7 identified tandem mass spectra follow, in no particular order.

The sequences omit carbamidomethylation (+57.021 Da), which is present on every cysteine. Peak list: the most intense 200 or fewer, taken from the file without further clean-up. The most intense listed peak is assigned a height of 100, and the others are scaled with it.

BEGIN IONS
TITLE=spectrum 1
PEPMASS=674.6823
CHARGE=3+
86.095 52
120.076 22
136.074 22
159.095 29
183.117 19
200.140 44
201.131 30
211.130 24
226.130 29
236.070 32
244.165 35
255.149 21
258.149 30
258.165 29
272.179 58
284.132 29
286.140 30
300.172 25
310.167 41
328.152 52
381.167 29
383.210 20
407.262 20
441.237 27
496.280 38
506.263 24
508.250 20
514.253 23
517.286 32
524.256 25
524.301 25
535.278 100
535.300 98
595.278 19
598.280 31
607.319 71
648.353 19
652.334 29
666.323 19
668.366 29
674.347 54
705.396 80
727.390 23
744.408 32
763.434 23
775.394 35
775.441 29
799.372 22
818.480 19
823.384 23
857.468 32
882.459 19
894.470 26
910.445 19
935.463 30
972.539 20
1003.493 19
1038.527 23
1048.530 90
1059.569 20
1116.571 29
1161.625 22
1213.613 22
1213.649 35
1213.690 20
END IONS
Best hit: WVPETPVPGSDLQVCLPK (fairly confident, 90%)
Residues the ladder does not order: W1-P3, E4-V7, D11-L12, Q13-V14, C15-L16, P17-K18
Matched peaks: 86.10 [imm L/I]; 159.10 [imm W]; 244.17 [y2]; 258.17 [a2]; 383.21 [b3]; 517.29 [y4]; 595.28 [b5-H2O]; 607.32 [y11(2+)]; 727.39 [y6-NH3]; 744.41 [y6]; 972.54 [y8]; 1059.57 [y9]; 1116.57 [y10]; 1213.61 [y11]

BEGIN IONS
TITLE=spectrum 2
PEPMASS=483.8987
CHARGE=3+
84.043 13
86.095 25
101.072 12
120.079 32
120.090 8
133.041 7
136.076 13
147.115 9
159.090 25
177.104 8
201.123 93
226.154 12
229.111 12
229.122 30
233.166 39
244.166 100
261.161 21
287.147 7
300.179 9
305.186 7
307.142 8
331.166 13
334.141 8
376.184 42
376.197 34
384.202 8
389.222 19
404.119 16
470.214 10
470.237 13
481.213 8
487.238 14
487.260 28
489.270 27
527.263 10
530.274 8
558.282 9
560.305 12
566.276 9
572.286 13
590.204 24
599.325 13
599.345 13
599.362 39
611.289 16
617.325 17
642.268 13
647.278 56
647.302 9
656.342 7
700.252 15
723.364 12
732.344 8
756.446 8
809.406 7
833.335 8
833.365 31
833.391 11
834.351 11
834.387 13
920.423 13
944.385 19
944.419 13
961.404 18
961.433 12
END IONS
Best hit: DLFIQWCQDPK (confident, 99%)
Residues the ladder does not order: D1-L2, Q8-D9
Matched peaks: 84.04 [imm Q-NH3]; 86.10 [imm L/I]; 101.07 [imm Q]; 120.08 [imm F]; 133.04 [imm C(cam)]; 147.12 [y1]; 159.09 [imm W]; 201.12 [a2]; 226.15 [y2-H2O]; 229.12 [b2]; 233.17 [int. LF-CO]; 244.17 [y2]; 261.16 [int. LF]; 376.18 [b3]; 481.21 [y7(2+)]; 487.26 [y4]; 489.27 [b4]; 590.20 [int. WCQD]; 599.33 [b5-H2O]; 611.29 [y9(2+)]; 617.33 [b5]; 647.28 [y5]; 833.37 [y6]; 944.39 [y7-NH3]; 961.43 [y7]

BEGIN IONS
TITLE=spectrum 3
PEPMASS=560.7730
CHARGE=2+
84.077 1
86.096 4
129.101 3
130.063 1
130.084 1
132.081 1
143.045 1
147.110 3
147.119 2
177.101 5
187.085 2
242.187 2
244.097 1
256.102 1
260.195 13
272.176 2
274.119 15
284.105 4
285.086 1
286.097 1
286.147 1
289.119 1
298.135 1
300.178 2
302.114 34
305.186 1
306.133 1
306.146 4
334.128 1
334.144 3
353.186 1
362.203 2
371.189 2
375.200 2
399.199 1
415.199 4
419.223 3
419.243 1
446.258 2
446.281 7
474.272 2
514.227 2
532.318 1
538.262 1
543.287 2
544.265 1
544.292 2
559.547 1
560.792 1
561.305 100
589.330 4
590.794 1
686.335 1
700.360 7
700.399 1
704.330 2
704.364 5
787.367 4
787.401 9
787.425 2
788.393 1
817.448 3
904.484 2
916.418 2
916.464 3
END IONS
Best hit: ESSLDGLGGTGK (fairly confident, 90%)
Residues the ladder does not order: E1-S2, T10-G11
Matched peaks: 86.10 [imm L/I]; 147.11 [y1]; 305.19 [y3]; 362.20 [y4]; 419.22 [y5]; 514.23 [b5-H2O]; 532.32 [y6]; 589.33 [y7]; 686.34 [y8-H2O]; 704.36 [y8]; 817.45 [y9]; 904.48 [y10]

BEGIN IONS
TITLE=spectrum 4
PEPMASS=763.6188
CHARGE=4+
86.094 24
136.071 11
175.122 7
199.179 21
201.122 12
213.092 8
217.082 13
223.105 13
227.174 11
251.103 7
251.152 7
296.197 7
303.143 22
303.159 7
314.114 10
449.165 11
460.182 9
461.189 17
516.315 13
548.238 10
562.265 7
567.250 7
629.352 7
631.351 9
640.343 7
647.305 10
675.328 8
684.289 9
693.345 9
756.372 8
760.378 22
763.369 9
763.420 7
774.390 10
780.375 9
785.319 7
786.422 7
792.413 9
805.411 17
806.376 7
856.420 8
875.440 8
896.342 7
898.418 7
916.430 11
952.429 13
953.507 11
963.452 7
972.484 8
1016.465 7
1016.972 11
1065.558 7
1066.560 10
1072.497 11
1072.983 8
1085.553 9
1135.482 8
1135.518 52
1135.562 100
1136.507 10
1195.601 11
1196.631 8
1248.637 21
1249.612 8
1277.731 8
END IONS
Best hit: ILSYDTVVQTTGDSWHIPYDEDLVER (fairly confident, 90%)
Residues the ladder does not order: S3-T6, V8-Q9, T10-I17, P18-D20, L23-E25
Matched peaks: 86.09 [imm L/I]; 175.12 [y1]; 199.18 [a2]; 227.17 [b2]; 296.20 [b3-H2O]; 516.32 [y4]; 631.35 [y5]; 675.33 [b6-H2O]; 693.35 [b6]; 760.38 [y6]; 774.39 [b7-H2O]; 792.41 [b7]; 1016.97 [y17(2+)]; 1072.50 [y18-NH3(2+)]; 1135.52 [y9]

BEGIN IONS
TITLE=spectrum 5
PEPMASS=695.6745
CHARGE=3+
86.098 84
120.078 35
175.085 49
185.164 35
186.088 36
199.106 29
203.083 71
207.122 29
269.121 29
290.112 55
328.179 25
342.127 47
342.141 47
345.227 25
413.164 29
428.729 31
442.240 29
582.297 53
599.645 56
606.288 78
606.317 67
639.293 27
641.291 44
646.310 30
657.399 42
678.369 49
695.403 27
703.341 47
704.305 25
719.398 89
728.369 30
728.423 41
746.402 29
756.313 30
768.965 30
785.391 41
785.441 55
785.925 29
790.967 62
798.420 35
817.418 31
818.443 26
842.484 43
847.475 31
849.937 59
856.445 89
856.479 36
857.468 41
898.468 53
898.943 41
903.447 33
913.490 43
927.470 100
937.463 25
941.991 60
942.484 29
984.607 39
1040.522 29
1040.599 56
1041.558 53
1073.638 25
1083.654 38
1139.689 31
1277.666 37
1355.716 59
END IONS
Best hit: MASPEDVSEVLAHIGTCLR (fairly confident, 90%)
Residues the ladder does not order: M1-A2, D6-V7, S8-L11, G15-R19
Matched peaks: 86.10 [imm L/I]; 203.08 [b2]; 290.11 [b3]; 428.73 [y7(2+)]; 606.32 [y5]; 678.37 [y12(2+)]; 719.40 [y6]; 785.39 [y14(2+)]; 849.94 [y15(2+)]; 856.45 [y7]; 898.47 [y16(2+)]; 927.47 [y8]; 941.99 [y17(2+)]; 942.48 [y17(2+) iso1]; 1355.72 [y12]

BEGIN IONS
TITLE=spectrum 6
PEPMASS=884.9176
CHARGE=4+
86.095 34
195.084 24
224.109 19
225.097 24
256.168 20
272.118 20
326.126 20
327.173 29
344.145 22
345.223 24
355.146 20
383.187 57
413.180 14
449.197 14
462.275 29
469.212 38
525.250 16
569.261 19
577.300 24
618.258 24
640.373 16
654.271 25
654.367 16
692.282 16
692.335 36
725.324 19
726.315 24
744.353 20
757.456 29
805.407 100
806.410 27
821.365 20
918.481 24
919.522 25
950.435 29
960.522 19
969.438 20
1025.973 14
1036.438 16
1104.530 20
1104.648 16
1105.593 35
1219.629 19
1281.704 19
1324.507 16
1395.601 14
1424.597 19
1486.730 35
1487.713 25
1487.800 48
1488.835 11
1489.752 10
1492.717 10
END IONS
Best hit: SHHWCIQGCSAVTGENLLPGIDWLLDDISSR (fairly confident, 90%)
Residues the ladder does not order: S1-H2, H3-I6, Q7-A11, V12-L17, P19-W23, I28-R31
Matched peaks: 86.10 [imm L/I]; 225.10 [b2]; 344.15 [b3-H2O]; 462.28 [y4]; 577.30 [y5]; 618.26 [b10-H2O(2+)]; 654.27 [b11-NH3(2+)]; 692.34 [y6]; 805.41 [y7]; 806.41 [y7 iso1]; 821.37 [b6]; 918.48 [y8]; 969.44 [b17(2+)]; 1025.97 [b18(2+)]; 1324.51 [b11]; 1486.73 [y13]

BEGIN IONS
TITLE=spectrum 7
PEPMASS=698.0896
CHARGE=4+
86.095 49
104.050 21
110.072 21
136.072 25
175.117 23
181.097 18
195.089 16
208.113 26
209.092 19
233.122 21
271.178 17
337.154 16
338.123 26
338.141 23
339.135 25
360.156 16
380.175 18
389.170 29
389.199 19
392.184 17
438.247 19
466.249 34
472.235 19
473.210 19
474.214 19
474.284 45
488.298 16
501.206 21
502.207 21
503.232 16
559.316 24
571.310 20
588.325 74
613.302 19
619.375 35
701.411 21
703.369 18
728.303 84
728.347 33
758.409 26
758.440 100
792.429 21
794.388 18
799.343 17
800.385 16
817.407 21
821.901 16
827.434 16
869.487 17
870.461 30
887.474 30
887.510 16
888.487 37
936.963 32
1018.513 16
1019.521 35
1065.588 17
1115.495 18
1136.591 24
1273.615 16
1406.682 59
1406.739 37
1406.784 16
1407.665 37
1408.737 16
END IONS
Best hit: QPEYLDATGGTLHPYQMEGLNWLR (fairly confident, 90%)
Residues the ladder does not order: Q1-H13, P14-Q16, W22-L23
Matched peaks: 86.10 [imm L/I]; 104.05 [imm M]; 110.07 [imm H]; 175.12 [y1]; 209.09 [b2-NH3]; 271.18 [y2-NH3]; 337.15 [b3-H2O]; 338.14 [b3-NH3]; 392.18 [int. YLD]; 474.28 [y3]; 501.21 [b4-NH3]; 571.31 [y4-NH3]; 588.33 [y4]; 613.30 [b5-H2O]; 701.41 [y5]; 758.44 [y6]; 870.46 [y7-NH3]; 887.47 [y7]; 1018.51 [y8]; 1115.50 [b11-H2O]; 1273.62 [y22-H2O(2+)]; 1406.68 [y11]

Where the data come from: Sample: Homo sapiens. Tryptic peptides from 4 µg cell lysate, injected onto 2 m monolithic silica C18 capillary column (100 µm i.d.), 8 h gradient at 500 nL/min, TripleTOF 5600. The enzyme used for digestion was trypsin. Measured on TripleTOF 5600.